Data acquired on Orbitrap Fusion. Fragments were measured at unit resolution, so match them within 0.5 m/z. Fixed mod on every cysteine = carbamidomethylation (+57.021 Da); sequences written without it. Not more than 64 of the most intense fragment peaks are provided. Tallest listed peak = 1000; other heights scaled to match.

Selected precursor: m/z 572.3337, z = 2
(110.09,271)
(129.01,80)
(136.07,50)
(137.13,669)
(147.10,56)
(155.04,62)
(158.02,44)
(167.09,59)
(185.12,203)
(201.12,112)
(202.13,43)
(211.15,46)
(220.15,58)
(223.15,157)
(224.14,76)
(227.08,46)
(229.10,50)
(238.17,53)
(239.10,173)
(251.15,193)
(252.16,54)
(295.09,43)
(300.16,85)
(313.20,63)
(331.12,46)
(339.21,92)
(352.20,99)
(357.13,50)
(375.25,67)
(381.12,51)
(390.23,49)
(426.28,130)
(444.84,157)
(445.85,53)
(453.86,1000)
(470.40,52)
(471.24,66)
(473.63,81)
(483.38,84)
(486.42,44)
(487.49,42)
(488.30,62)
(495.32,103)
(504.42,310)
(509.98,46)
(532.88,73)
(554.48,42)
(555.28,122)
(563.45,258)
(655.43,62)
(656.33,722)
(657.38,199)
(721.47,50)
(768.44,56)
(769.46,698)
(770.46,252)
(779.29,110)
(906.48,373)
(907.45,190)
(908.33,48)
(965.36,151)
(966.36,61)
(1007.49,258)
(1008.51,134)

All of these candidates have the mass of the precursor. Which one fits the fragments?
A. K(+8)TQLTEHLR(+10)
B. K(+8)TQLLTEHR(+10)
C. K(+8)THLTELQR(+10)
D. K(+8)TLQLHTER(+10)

It's C: K(+8)THLTELQR(+10).

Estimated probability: 99%
Annotation:
Imm-H: 110.09
y1-H2O: 167.09
y1: 185.12
b2-H2O: 220.15
b2: 238.17
y2: 313.20
b3-H2O: 357.13
b3: 375.25
y3: 426.28
y7-H2O^2: 444.84
y7^2: 453.86
b4-H2O: 470.40
b4-NH3: 471.24
b4: 488.30
y8-H2O^2: 495.32
y8^2: 504.42
y4: 555.28
parent-H2O^2: 563.45
y5: 656.33
y5+i: 657.38
y6: 769.46
y6+i: 770.46
y7: 906.48
y7+i: 907.45
y8: 1007.49
y8+i: 1008.51